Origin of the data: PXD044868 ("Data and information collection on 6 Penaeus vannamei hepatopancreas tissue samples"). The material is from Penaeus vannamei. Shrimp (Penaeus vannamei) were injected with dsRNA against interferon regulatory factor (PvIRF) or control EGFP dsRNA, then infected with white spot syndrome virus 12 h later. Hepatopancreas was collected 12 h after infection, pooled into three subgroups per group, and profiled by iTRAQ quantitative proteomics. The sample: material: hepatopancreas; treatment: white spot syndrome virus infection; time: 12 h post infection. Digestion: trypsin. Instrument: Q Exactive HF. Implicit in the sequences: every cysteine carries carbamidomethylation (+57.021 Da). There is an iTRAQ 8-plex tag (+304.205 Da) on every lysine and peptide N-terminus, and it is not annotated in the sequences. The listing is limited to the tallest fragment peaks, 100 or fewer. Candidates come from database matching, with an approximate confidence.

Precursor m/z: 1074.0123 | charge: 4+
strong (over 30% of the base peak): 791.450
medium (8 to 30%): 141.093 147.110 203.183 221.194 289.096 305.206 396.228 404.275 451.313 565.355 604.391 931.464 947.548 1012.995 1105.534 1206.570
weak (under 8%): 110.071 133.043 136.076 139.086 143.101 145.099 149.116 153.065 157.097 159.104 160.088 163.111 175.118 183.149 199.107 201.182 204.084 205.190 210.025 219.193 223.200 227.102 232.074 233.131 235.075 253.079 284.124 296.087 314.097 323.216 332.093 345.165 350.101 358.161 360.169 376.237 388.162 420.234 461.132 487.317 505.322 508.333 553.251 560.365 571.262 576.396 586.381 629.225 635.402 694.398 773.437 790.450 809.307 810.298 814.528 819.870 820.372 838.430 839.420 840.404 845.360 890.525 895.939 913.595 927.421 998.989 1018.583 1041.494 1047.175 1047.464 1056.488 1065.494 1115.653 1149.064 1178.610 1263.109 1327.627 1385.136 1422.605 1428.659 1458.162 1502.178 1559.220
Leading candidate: VSVPIVSDDECRDAYGQN(deam)DIEDSMICAGVPEGGK isolated at M+1
Conf.: 0.45
Alternatives: VSVPIVSDDECRDAYGQNDIDDSM(ox)ICAGVPEGGK 0.30; VSVPIVSDDECRDAYGQ(deam)NDIEDSMICAGVPEGGK isolated at M+1 0.10
Observed mass: 4292.020 Da (M+1 peak)
Ion assignments for the first candidate:
791.450: y5
396.228: y5²⁺
565.355: y3
404.275: b1
289.096: internal CAG
947.548: y7
451.313: y1
1178.610: y9
136.076: imm(Y)
1385.136: y23-H2O²⁺
694.398: y4
1018.583: y8
508.333: y2
890.525: y6
388.162: internal CAGV
133.043: imm(C(cam))
773.437: y5-H2O
358.161: internal DIE
284.124: internal PEG